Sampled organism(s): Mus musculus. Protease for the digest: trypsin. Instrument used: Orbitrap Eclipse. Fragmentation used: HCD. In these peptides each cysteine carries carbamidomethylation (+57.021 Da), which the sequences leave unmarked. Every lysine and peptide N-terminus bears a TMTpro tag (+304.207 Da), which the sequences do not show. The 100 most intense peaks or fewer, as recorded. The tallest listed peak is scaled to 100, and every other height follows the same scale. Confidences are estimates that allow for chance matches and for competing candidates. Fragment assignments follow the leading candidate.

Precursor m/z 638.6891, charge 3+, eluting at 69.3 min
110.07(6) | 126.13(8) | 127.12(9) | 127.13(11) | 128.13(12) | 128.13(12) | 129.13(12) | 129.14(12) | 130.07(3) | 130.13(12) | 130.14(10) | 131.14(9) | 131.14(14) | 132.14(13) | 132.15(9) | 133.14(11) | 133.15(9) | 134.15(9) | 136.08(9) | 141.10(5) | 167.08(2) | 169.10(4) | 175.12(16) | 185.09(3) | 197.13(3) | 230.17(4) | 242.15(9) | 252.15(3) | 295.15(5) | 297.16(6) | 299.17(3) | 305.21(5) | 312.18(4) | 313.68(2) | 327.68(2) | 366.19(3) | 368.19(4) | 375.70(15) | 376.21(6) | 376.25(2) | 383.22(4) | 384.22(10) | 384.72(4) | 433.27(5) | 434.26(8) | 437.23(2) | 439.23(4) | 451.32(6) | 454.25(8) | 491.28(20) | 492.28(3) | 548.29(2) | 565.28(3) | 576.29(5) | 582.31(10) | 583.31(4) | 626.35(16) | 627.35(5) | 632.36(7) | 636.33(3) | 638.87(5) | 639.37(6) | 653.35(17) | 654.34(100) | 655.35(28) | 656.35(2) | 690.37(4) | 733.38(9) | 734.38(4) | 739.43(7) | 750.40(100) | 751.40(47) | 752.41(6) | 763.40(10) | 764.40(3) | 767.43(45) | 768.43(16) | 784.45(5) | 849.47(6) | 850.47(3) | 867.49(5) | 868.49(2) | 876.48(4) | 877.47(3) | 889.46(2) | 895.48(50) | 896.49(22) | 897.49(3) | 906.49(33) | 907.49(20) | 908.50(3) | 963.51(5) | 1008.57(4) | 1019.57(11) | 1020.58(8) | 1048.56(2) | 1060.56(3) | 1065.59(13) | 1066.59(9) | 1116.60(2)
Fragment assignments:
  110.07 imm(H)
  126.13 tag reporter
  127.12 tag reporter
  127.13 tag reporter
  128.13 tag reporter
  128.13 tag reporter
  129.13 tag reporter
  129.14 tag reporter
  130.13 tag reporter
  130.14 tag reporter
  131.14 tag reporter
  131.14 tag reporter
  132.14 tag reporter
  132.15 tag reporter
  133.14 tag reporter
  133.15 tag reporter
  134.15 tag reporter
  136.08 imm(Y)
  141.10 internal-PA-CO
  169.10 internal-PA
  175.12 y1
  197.13 internal-VP
  242.15 internal-LQ
  295.15 y2-NH3
  297.16 internal-PAQ
  299.17 internal-QIG
  305.21 tag ion
  312.18 y2
  366.19 y3-NH3
  368.19 internal-PAQA
  375.70 y7++
  376.21 y7++ isotope
  383.22 y3
  434.26 b1
  437.23 y4-NH3
  439.23 internal-PAQAA
  454.25 y4
  491.28 b2
  492.28 b2 isotope
  565.28 y5-NH3
  576.29 internal-PAQAAH
  582.31 y5
  583.31 y5 isotope
  626.35 a3
  627.35 a3 isotope
  636.33 b3-H2O
  653.35 y6
  654.34 b3
  655.35 b3 isotope
  656.35 b3 2nd isotope
  733.38 y7-NH3
  734.38 y7-NH3 isotope
  739.43 a4
  750.40 y7
  751.40 y7 isotope
  752.41 y7 2nd isotope
  767.43 b4
  768.43 b4 isotope
  849.47 y8
  850.47 y8 isotope
  867.49 a5
  868.49 a5 isotope
  877.47 b5-H2O
  889.46 y9-NH3
  895.48 b5
  896.49 b5 isotope
  897.49 b5 2nd isotope
  906.49 y9
  907.49 y9 isotope
  908.50 y9 2nd isotope
  1008.57 b6
  1019.57 y10
  1020.58 y10 isotope
  1048.56 b7-NH3
  1065.59 b7
  1066.59 b7 isotope
Rank 1: EGYLQIGVPAQAAHR (confidence 99%)
Formula: C79[13C]7H137N23[15N]2O24 | Theoretical neutral mass: 1913.0444 Da | Error: +0.6 ppm | Organism: Mus musculus | Observed mass: 1913.045 Da